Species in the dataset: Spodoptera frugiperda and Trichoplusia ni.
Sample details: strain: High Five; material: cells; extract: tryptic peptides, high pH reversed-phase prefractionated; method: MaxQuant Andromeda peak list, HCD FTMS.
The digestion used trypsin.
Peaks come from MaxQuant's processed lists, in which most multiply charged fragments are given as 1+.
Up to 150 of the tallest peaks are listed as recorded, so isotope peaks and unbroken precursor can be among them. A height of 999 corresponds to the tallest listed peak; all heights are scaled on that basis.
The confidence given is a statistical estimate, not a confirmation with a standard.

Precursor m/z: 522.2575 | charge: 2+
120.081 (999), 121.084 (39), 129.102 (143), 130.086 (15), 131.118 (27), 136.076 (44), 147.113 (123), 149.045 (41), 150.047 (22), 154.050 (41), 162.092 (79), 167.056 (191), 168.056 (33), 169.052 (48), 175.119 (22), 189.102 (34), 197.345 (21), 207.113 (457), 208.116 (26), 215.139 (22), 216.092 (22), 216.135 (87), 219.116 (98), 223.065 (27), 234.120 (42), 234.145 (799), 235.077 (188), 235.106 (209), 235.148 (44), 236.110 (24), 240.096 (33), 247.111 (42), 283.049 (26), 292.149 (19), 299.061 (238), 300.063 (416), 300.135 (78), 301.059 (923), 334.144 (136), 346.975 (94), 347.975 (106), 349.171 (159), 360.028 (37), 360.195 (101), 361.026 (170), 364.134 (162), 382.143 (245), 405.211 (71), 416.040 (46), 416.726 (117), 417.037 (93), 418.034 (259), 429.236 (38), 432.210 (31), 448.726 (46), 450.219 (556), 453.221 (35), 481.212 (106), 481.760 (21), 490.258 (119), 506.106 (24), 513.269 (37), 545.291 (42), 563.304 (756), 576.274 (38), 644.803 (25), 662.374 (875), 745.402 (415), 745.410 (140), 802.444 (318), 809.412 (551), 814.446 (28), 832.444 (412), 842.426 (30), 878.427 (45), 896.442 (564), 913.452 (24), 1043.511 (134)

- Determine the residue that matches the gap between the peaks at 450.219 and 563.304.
  The step is 113.085; leucine or isoleucine (L/I) has residue mass 113.084 and matches it.

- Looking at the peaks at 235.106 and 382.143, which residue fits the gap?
  Gap 147.037: methionine (M) with oxidation, residue mass 147.035.

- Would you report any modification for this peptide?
  Yes, namely oxidation on M3.

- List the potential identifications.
  FSM[+15.9949]VITDSK (0.99)

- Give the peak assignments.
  [(120.081, "imm. F"), (662.374, "y6"), (234.145, "y2"), (563.304, "y5"), (896.442, "y8"), (450.219, "y4"), (809.412, "y7"), (207.113, "a2"), (832.444, "y8-CH4SO"), (382.143, "b3"), (235.106, "b2"), (364.134, "b3-H2O"), (349.171, "y3"), (129.102, "y1-H2O"), (745.410, "y7-CH4SO"), (334.144, "SM[+15.9949]V internal"), (1043.511, "precursor"), (147.113, "y1"), (490.258, "precursor-CH4SO++"), (416.726, "y8-CH4SO++"), (481.212, "b4"), (360.195, "M[+15.9949]VI internal"), (219.116, "M[+15.9949]V-CO internal"), (216.135, "y2-H2O"), (405.211, "y7++"), (448.726, "y8++"), (878.427, "y8-H2O"), (235.148, "y2 isotope"), (545.291, "y5-H2O"), (247.111, "M[+15.9949]V internal"), (121.084, "imm. F isotope"), (429.236, "VITD internal"), (432.210, "y4-H2O"), (208.116, "a2 isotope"), (236.110, "b2 isotope"), (215.139, "IT internal"), (130.086, "y1-NH3")]

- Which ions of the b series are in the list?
  b2, b3 and b4.

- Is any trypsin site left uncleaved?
  No missed sites.

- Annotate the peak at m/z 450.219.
  m/z 450.219 = y4; the last 4 residues (TDSK), charge 1+.

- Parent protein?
  Peroxiredoxin-5 (LOC113497711, A0A7E5VYL1, Trichoplusia ni), residues 158 to 166.